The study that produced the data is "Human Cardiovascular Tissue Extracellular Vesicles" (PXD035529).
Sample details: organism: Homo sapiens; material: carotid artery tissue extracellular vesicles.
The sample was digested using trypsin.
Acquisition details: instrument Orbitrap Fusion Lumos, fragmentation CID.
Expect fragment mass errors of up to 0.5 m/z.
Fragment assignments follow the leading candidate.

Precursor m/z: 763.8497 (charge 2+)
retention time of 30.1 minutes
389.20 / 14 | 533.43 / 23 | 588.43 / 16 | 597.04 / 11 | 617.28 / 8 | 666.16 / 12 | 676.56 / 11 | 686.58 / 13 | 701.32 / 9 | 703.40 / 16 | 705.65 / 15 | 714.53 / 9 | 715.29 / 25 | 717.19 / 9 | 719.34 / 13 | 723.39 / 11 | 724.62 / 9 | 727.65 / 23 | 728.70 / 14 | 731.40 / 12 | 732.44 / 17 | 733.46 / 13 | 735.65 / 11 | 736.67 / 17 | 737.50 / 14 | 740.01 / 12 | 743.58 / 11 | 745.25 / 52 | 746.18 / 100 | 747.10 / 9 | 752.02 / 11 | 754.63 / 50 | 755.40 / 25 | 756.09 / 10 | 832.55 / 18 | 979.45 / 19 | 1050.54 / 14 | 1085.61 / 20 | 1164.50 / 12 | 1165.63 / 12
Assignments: 389.20 (y3), 588.43 (y5), 703.40 (y6), 754.63 (p-H2O^2), 832.55 (y7), 979.45 (y8), 1050.54 (y9), 1164.50 (y10)
Best hit: ASGFNAM[Oxidation]EDAQTLR
Confidence: 0.99
Molecular formula: C62H99N19O24S; Monoisotopic mass: 1525.6831 Da; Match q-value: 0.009; Protein match: Annexin A4 (ANXA4, P09525); Precursor neutral mass: 1525.685 Da; Termini: one end was not made by the enzyme; Residues the ladder does not order: A1-F4, A10-Q11, T12-R14